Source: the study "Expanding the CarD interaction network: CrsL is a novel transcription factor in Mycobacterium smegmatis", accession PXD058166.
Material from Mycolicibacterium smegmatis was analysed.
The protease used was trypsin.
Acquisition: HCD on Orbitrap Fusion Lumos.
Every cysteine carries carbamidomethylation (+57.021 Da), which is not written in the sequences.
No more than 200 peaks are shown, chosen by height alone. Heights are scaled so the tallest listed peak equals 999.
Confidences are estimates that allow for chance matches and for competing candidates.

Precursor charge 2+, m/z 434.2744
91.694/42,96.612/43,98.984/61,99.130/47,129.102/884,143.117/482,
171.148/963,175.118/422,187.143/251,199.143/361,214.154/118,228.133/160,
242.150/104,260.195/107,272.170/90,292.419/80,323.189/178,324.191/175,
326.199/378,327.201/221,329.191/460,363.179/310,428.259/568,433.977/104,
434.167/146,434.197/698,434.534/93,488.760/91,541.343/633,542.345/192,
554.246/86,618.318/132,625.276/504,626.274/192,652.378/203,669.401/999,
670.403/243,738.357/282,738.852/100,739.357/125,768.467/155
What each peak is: {"171.148": "a2", "175.118": "y1", "199.143": "b2", "214.154": "internal QL-CO", "228.133": "internal VQ", "242.150": "internal QL", "272.170": "y2", "329.191": "y3", "428.259": "y4", "541.343": "y5", "542.345": "y5 isotope", "652.378": "y6-NH3", "669.401": "y6", "670.403": "y6 isotope", "768.467": "y7"}
Best match: VVQLVGPR (confident)
PTMs: none
Molecular formula: C39H70N12O10
Share of listed intensity explained: 49%
Cleavages seen: 7 of 7
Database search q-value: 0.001
Organism: Mycolicibacterium smegmatis
Measured neutral mass: 866.534 Da